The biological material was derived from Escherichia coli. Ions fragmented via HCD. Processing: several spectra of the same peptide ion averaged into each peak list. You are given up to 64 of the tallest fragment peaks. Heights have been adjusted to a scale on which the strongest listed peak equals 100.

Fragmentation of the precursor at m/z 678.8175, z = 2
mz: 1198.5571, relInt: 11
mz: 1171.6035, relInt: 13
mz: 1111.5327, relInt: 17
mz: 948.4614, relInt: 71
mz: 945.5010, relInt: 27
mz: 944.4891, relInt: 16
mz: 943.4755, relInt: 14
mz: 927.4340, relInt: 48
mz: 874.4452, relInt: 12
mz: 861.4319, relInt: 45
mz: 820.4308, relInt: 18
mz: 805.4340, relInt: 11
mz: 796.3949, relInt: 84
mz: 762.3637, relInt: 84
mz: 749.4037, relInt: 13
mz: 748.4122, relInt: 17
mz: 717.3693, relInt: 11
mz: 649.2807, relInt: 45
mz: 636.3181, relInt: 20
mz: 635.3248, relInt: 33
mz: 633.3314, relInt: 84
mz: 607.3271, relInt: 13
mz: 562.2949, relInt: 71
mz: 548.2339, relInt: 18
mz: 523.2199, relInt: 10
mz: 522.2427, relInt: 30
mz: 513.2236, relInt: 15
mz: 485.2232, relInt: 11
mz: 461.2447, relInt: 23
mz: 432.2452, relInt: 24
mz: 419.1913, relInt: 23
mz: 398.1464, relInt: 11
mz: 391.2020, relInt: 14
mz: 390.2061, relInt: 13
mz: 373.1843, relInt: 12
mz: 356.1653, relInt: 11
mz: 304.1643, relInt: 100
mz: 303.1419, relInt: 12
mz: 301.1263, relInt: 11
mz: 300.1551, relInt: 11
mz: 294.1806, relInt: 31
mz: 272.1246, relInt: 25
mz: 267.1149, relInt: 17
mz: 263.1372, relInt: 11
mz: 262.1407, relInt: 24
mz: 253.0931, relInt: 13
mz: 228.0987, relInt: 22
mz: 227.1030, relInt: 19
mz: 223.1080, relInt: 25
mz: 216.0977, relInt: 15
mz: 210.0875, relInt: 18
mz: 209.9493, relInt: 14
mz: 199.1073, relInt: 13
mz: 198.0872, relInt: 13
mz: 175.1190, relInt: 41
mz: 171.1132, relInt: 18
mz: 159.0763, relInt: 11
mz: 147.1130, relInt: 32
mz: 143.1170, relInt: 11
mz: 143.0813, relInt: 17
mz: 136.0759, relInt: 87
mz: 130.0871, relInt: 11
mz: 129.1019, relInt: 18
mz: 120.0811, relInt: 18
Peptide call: ASSYSVLTEDER (99%)
Cleavages seen: 10 of 11 | From protein: Cell division protein FtsA (ftsA, P0ABH0) | Protein's organism: Escherichia coli | Order not fixed by the main ion series: A1-S2
Assigned peaks: 136.0759 (imm. Y), 159.0763 (b2), 175.1190 (y1), 228.0987 (b3-H2O), 304.1643 (y2), 419.1913 (y3), 548.2339 (y4), 649.2807 (y5), 762.3637 (y6), 861.4319 (y7), 948.4614 (y8), 1111.5327 (y9), 1198.5571 (y10)